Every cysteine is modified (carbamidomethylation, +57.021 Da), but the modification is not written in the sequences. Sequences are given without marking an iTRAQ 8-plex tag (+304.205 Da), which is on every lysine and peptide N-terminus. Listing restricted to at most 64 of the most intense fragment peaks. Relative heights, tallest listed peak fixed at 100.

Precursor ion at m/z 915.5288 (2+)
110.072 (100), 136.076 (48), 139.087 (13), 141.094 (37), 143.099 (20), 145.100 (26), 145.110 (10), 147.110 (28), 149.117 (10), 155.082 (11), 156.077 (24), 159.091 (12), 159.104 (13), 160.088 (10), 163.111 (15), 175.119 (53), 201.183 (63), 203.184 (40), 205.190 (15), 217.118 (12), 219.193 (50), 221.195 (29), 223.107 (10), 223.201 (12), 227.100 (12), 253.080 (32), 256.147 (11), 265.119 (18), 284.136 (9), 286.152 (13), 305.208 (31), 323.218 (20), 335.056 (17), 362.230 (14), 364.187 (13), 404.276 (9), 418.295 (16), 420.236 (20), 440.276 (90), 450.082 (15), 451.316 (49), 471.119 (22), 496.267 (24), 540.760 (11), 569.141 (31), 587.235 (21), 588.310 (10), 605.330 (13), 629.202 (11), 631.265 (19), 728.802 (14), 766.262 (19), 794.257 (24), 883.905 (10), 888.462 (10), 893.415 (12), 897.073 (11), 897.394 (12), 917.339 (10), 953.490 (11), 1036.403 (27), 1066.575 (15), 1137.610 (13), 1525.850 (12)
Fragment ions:
y1 +K 451.316
b1 +G 362.230
b6 953.490
b7 +L 1066.575
b8 +A 1137.610
Likeliest peptide: GFEESVLAIEK
Confidence: 0.90
Also possible: -
Matched intensity: 7%
Backbone bonds with an ion: 5 of 10
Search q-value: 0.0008
Protein: UPF0483 protein (C7M84_011120, A0A3R7M9C2)
Location: 75-85
Organism: Penaeus vannamei
Measured neutral mass: 1829.043 Da
Residues the ladder does not order: F2-V6, I9-E10

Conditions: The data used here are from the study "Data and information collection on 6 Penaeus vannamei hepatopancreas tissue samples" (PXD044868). Sample origin: Penaeus vannamei. Sample details: material: hepatopancreas; treatment: white spot syndrome virus infection; time: 12 h post infection. The peptides result from digestion with trypsin. The peptides were measured on Q Exactive HF.